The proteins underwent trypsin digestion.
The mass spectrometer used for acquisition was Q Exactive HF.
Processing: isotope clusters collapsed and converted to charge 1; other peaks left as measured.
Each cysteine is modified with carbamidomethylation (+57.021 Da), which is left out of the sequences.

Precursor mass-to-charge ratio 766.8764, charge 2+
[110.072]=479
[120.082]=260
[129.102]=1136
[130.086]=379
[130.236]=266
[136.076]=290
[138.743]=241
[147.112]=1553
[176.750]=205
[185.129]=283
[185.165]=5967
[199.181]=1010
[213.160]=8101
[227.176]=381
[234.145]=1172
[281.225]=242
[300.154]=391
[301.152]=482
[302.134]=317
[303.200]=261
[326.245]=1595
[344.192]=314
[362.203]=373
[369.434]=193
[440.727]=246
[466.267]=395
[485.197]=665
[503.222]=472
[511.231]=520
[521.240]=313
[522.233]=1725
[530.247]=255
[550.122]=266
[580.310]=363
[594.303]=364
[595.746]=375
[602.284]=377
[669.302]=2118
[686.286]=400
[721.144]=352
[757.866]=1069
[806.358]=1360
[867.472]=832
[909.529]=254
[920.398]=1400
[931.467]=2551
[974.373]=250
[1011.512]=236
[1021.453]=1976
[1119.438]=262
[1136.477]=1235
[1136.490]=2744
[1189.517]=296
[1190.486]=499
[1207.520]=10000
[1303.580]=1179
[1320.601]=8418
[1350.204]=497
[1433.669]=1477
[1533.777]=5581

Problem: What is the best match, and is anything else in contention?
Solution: VLIADTNHFCQSK
Reliability: 0.99
Runners-up: none

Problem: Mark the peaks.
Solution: y1 = 147.112 | y2 = 234.145 | y3 = 362.203 | y4 = 522.233 | y5 = 669.302 | y6 = 806.358 | y7 = 920.398 | y8 = 1021.453 | y8++ = 511.231 | y9 = 1136.477 | y10 = 1207.520 | y11 = 1320.601 | y12 = 1433.669 | b2 = 213.160 | b3 = 326.245 | y1-H2O = 129.102 | y1-NH3 = 130.086 | y3-H2O = 344.192 | y10-H2O = 1189.517 | y10-NH3 = 1190.486 | y10-NH3++ = 595.746 | y11-NH3 = 1303.580 | a2 = 185.165 | prec-H2O++ = 757.866 | internal-IA = 185.129 | internal-LI-CO = 199.181 | internal-LI = 227.176 | internal-IAD = 300.154 | imm(H) = 110.072 | imm(F) = 120.082